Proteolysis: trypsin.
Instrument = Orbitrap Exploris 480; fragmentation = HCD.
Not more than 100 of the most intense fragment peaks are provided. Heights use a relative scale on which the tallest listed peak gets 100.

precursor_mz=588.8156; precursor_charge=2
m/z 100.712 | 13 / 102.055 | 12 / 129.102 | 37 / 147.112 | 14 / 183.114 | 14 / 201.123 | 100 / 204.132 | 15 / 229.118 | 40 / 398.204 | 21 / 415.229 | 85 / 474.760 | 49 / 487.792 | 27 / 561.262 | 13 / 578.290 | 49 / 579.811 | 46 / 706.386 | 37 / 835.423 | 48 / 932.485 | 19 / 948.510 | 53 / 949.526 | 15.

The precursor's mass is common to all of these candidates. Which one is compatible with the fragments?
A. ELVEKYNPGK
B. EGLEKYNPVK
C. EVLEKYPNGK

EVLEKYPNGK, choice C. Ion matches (b and y): 6 for A, 1 for B and 9 for C.

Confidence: confident, 99%
Assignments:
- a1, 102.06
- y1-H2O, 129.10
- y1, 147.11
- a2, 201.12
- y2, 204.13
- b2, 229.12
- y4-NH3, 398.20
- y4, 415.23
- y8^2+, 474.76
- y5-NH3, 561.26
- y5, 578.29
- precursor-H2O^2+, 579.81
- y6, 706.39
- y7, 835.42
- y8, 948.51